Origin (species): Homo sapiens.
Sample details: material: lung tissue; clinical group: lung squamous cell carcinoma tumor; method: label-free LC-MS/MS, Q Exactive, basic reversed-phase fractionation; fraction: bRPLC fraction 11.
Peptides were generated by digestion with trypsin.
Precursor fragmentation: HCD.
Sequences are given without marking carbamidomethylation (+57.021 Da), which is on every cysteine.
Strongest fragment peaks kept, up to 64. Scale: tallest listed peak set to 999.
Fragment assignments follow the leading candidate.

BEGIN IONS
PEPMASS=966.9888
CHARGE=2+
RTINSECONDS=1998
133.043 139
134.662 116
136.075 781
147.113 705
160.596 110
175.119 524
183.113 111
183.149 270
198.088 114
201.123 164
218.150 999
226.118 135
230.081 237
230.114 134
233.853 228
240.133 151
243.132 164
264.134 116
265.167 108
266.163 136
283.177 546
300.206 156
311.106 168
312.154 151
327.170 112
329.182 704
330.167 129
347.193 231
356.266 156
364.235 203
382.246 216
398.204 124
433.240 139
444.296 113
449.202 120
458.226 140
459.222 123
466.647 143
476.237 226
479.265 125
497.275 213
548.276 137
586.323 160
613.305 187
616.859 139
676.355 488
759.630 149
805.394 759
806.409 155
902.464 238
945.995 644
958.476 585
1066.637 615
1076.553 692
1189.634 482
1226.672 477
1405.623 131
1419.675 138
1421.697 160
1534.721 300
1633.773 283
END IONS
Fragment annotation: y1 147.113; y2 218.150; y3 347.193; y4 476.237; y6 676.355; y7 805.394; y10 1076.553; y11 1189.634; y13 1419.675; y14 1534.721; y15 1633.773; b2 300.206; y2-NH3 201.123; y3-H2O 329.182; y3-NH3 330.167; y4-H2O 458.226; y11-H2O++ 586.323; b2-NH3 283.177; b3-NH3 382.246; b4-NH3 497.275; parent-NH3++ 958.476
Likeliest peptide: [+43.0058]-KKVDDDLGTIESLEEAK
Probability correct: 99%
Formula: C81H137N21O33
Calculated monoisotopic mass: 1931.9688 Da
Error: -3.0 ppm
Backbone bonds with an ion: 11 of 16
Species: Homo sapiens